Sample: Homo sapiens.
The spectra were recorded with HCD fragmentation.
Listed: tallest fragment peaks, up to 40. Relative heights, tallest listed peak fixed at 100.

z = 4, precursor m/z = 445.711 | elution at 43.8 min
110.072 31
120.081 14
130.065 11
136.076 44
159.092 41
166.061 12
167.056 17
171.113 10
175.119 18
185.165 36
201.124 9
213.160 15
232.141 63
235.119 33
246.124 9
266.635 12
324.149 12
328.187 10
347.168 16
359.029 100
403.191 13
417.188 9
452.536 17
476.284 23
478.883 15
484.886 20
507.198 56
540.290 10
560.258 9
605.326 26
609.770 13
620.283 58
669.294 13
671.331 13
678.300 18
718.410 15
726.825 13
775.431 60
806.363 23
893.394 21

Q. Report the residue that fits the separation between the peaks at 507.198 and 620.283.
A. Delta = 113.085; match: leucine or isoleucine (L/I) (residue mass 113.084).

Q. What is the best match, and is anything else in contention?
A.
#1 VLDPHTSHSWLC[+57.0215]DGR, 99%

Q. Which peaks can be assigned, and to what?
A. 110.07 is H immonium; 159.09 is W immonium; 175.12 is y1; 185.17 is a2; 213.16 is b2; 232.14 is y2; 235.12 is int. PH; 328.19 is b3; 347.17 is y3; 452.54 is y11^3; 484.89 is y12^3; 507.20 is y4; 560.26 is int. PHTSH; 609.77 is y10^2; 620.28 is y5; 669.29 is y11-18^2; 678.30 is y11^2; 726.83 is y12^2; 806.36 is y6; 893.39 is y7